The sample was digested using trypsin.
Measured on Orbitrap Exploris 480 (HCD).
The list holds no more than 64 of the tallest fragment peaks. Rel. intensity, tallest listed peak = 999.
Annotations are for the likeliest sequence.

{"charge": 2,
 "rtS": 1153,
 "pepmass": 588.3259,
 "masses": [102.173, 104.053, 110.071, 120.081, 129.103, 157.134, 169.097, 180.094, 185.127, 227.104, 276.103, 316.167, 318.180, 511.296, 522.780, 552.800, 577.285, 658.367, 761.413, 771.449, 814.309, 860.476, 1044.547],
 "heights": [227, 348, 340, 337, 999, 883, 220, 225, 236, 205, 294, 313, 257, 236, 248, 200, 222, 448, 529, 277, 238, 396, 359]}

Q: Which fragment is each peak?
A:
| m/z | ion |
|---|---|
| 318.18 | y(3) +NGK |
| 577.29 | y(6) +TGT |
| 761.41 | y(8) +AI |
| 860.48 | y(9) +V |
| 552.80 | y(11)(2+) +PF |
| 169.10 | b(2) +AP |
| 316.17 | b(3) +F |
| 129.10 | y(1)-H2O |
| 120.08 | imm. F |

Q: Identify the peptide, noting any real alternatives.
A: APFVAITGTNGK
Match probability: 99%
Probable second peptide in the scan: MGSEIFHNLK, 2+, precursor 588.30. Ions: b(3) 276.10, y(4) 511.30, y(5) 658.37, y(6) 771.45, y(9) 1044.55